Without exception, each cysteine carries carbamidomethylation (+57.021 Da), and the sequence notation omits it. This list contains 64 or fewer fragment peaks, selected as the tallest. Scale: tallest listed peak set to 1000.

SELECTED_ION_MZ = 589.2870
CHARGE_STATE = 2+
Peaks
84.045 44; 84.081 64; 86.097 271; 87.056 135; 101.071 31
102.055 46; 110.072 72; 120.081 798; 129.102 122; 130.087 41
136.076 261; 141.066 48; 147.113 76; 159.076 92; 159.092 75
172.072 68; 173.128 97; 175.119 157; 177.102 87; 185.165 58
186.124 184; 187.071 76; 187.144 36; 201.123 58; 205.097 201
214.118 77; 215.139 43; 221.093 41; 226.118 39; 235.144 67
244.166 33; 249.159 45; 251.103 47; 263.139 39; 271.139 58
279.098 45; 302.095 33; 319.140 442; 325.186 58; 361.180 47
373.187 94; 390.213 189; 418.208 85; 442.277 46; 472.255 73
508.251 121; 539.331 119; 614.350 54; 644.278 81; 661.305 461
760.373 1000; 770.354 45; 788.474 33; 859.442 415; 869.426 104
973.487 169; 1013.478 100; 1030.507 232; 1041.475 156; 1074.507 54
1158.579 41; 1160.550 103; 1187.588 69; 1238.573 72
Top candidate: FGNVVH[Oxidation]FGER
Match confidence: fairly confident
PTMs: oxidation on H6 | Theoretical neutral mass: 1176.5676 Da | Precursor error: -6.9 ppm | Bonds covered: 8 of 9 | Stretches of unproven order: G8-E9
Peaks accounted for: 84.045 imm(E-H2O); 87.056 imm(N); 102.055 imm(E); 110.072 imm(H); 120.081 imm(F); 159.076 internal GE-CO; 172.072 internal GN; 175.119 y1+; 177.102 a2+; 186.124 internal NV-CO; 187.071 internal GE; 205.097 b2+; 214.118 internal NV; 271.139 internal GNV; 319.140 b3+; 361.180 y3+; 390.213 a4+; 418.208 b4+; 508.251 y4+; 644.278 y5-NH3+; 661.305 y5+; 760.373 y6+; 859.442 y7+; 973.487 y8+; 1013.478 y9-NH3+; 1030.507 y9+

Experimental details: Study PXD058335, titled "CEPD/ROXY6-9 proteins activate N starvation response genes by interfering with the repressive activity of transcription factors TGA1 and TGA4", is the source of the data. Organism of origin: Arabidopsis thaliana. Recorded for this sample: strain: Col-0; material: root; treatment: biotin 150 µM, 1 h; extract: streptavidin pull-down of biotinylated proteins. The proteins underwent trypsin digestion. These spectra were measured on Q Exactive HF. Peaks come from MaxQuant's processed lists, in which most multiply charged fragments are given as 1+.